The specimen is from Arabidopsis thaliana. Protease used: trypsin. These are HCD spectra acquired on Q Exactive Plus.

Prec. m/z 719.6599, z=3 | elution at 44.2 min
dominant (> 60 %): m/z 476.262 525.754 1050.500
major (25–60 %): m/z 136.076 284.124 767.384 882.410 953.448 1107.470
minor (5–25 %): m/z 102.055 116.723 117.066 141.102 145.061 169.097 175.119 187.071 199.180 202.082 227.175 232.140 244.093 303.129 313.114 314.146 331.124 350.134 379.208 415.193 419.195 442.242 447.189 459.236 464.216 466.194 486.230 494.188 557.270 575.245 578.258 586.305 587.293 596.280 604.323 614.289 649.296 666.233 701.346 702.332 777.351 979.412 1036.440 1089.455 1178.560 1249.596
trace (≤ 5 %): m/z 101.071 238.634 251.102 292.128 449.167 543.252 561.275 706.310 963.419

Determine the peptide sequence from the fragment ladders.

The 3+ precursor at m/z 719.6599 corresponds to a neutral mass of 2155.958 Da.

The y series goes from the C-terminus, and its starting value is water plus a proton (19.018):
y1 175.119: +156.101 = R
y3 379.208: +204.089 = possibly F + G
y4 476.262: +97.054 = P
y5 604.323: +128.061 = Q
y6 767.384: +163.061 = Y
y7 882.410: +115.026 = D
y8 953.448: +71.038 = A
y9 1050.500: +97.052 = P
y? 1178.560: +128.060 = possibly Q, or A + G
y? 1249.596: +71.036 = A
From the last y ion to the intact peptide (MH+): 907.37 = a gap, not read here

The b-ion series, read from the N-terminus, with a start of 1.007 (one proton):
b2 145.061: +144.054 = possibly G + S
b3 202.082: +57.021 = G
b4 331.124: +129.042 = E
b5 494.188: +163.064 = Y
b7 666.233: +172.045 = possibly D + G
b? 979.412: +313.179 = a gap, not read here
b? 1036.440: +57.028 = G
b? 1107.470: +71.030 = A

Across the two ladders, b 666.233 to the complement of y 1249.596: 242.14 = possibly E + L/I, or K + N

These singly charged ions give only part of the sequence: [144.054 Da]GEY[172.045 Da][242.14 Da]AGAPADYQP[204.089 Da]R.

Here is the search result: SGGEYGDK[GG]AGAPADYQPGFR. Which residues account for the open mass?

SG weighs 144.053, for the gap of 144.054.
GD weighs 172.048, for the gap of 172.045.
K[GG] weighs 242.138, for the gap of 242.14.
GF weighs 204.090, for the gap of 204.089.
The peptide's calculated mass is 2155.956 Da.

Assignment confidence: 0.99
Marked peaks: 175.119 is y1 +R; 379.208 is y3 +GF; 476.262 is y4 +P; 238.634 is y4(2+); 604.323 is y5 +Q; 767.384 is y6 +Y; 882.410 is y7 +D; 953.448 is y8 +A; 1050.500 is y9 +P; 525.754 is y9(2+); 561.275 is y10(2+) +A; 1178.560 is y11 +G; 1249.596 is y12 +A; 145.061 is b2 +SG; 202.082 is b3 +G; 331.124 is b4 +E; 494.188 is b5 +Y; 666.233 is b7 +GD; 979.412 is b9 +K[GG]A; 1036.440 is b10 +G; 1107.470 is b11 +A; 459.236 is y4-NH3; 587.293 is y5-NH3; 313.114 is b4-H2O; 1089.455 is b11-H2O; 117.066 is a2; 303.129 is a4; 466.194 is a5; 141.102 is int. AP-CO; 169.097 is int. AP; 187.071 is int. GE; 244.093 is int. GGE; 284.124 is int. PAD; 292.128 is int. YQ; 350.134 is int. GEY; 415.193 is int. GDK[GG]; 442.242 is int. K[GG]AGA; 447.189 is int. PADY; 486.230 is int. GDK[GG]A; 575.245 is int. PADYQ; 578.258 is int. YGDK[GG]; 101.071 is Imm-Q; 102.055 is Imm-E; 136.076 is Imm-Y